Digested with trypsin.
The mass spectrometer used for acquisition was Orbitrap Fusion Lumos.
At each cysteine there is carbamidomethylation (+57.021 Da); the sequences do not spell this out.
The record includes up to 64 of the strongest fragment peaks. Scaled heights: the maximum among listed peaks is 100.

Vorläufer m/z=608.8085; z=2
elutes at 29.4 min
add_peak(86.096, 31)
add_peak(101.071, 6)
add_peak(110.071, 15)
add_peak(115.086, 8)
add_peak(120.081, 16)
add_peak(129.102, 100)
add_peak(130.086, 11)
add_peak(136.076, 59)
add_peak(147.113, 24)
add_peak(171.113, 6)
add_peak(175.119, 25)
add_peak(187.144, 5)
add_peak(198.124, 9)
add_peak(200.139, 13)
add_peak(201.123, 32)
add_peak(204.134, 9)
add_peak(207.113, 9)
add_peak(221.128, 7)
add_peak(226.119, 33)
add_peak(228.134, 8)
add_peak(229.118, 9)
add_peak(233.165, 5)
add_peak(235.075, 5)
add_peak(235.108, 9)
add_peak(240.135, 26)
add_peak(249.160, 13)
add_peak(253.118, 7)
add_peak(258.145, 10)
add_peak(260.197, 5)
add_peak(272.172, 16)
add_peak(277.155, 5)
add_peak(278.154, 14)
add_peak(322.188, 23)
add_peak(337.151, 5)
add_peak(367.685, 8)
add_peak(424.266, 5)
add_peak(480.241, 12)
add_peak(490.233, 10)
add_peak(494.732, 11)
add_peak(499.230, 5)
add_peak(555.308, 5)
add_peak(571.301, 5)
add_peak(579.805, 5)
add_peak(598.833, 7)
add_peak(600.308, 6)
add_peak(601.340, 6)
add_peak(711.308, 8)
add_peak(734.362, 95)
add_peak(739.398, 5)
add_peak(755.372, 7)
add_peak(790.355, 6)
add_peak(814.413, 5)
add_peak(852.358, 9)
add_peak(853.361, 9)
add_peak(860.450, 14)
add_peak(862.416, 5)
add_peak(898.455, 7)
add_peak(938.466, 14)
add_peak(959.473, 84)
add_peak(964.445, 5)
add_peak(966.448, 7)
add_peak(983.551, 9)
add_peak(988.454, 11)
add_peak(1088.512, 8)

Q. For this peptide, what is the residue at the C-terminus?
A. Arginine, i.e. R.

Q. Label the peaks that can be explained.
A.
y1 175.119
y2 322.188
y5 734.362
y5^2 367.685
y6 862.416
y7 959.473
y7^2 480.241
y8 1088.512
b2 258.145
b2-H2O 240.135
immonium Q 101.071
immonium F 120.081

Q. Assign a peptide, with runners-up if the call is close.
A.
- KEPQPWEFR, high

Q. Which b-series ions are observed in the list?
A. b2.

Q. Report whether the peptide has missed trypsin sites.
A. 1 missed, following K1.

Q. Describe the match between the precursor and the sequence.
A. From the calculated m/z, 608.8091, an error of -1.0 ppm follows.